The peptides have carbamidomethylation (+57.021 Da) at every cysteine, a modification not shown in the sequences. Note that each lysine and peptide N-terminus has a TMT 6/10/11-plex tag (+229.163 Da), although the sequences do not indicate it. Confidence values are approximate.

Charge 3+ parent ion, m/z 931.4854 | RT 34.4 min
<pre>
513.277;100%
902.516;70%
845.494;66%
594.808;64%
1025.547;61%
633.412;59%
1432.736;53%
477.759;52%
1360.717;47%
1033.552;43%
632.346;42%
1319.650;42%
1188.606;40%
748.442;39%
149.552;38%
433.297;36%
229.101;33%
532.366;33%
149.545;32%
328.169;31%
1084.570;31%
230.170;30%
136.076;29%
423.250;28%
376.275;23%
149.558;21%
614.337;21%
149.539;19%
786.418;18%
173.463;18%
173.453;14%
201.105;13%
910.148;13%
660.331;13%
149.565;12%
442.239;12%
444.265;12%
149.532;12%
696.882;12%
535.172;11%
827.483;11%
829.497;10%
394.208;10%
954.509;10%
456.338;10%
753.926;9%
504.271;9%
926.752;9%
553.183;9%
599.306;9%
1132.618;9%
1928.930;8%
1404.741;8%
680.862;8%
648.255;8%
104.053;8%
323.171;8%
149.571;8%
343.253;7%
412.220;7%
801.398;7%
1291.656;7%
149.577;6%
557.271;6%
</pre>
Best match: VDSTPGPAAYMLPMVMGPN[Deamidated]TVGK
Match confidence: 0.99
Modified residues: deamidation on N19 | Chemical formula: C118[13C]8H204N26[15N]2O36S3 | Theoretical neutral mass: 2791.4364 Da | Precursor mass error: -0.7 ppm | Matched intensity: 62% | Cleavages seen: 17 of 22 | Source protein: Ciliary microtubule associated protein 1A (CIMAP1A, Q96PU9) | Stretches of unproven order: V1-D2, S3-T4, P5-G6, P7-A8, P13-M14
Matched peaks: Imm-M (104.053); Imm-Y (136.076); int(PM-CO) (201.105); int(PM) (229.101); intact tag (230.170); int(PGPA) (323.171); int(PMV) (328.169); y1 (376.275); int(PGPAA) (394.208); y6^2 (423.250); y2 (433.297); b2 (444.265); y3 (532.366); int(PGPAAY) (557.271); b4-H2O (614.337); b4 (632.346); y4 (633.412); y11^2 (680.862); y5 (748.442); b6 (786.418); y6-H2O (827.483); y6 (845.494); y7 (902.516); b8 (954.509); b9 (1025.547); y8 (1033.552); y9 (1132.618); b10 (1188.606); a11 (1291.656); b11 (1319.650); y11 (1360.717); a12 (1404.741); b12 (1432.736)

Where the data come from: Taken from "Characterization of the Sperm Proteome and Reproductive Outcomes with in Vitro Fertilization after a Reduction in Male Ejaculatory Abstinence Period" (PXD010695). Sample source (organism): Homo sapiens. The sample: material: sperm from semen; clinical group: normal. Proteolysis: trypsin. Spectra were acquired by HCD fragmentation; the instrument was Orbitrap Fusion.